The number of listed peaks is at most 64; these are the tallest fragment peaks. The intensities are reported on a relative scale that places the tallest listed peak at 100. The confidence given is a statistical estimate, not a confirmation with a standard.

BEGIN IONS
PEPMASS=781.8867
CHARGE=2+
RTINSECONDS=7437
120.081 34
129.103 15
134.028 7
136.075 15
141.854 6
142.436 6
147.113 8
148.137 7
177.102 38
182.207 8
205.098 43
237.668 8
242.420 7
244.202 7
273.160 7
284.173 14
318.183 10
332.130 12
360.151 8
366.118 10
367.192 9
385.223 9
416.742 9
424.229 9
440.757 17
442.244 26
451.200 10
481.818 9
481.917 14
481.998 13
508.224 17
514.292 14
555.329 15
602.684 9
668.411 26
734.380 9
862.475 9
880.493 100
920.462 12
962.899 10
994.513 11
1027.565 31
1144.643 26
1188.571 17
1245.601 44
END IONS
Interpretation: GFLGC[+58.0055]FPDIIGTHK 99%
PTMs: carboxymethylation on C5 | Monoisotopic mass: 1561.7599 Da | Error: -0.7 ppm | Intensity explained: 66% | Backbone bonds with an ion: 11 of 13 | Order taken from the database: G1-F2, P7-D8
Ions assigned:
imm. F 120.081
y1-H2O 129.103
y1 147.113
a2 177.102
b2 205.098
y2 284.173
b3 318.183
int. LGC[+58.0055] 332.130
y3 385.223
y4-H2O 424.229
y8²⁺ 440.757
y4 442.244
y9²⁺ 514.292
y5 555.329
y6 668.411
y8-H2O 862.475
y8 880.493
y9 1027.565
y10 1188.571
y11 1245.601

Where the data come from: Source species: Homo sapiens. Recorded for this sample: material: immortalized podocytes, streptavidin pulldown; treatment: BioID bait Rac1; genotype: nucleotide-free mutant. The proteins were cleaved with trypsin. The spectra were recorded on Orbitrap Fusion.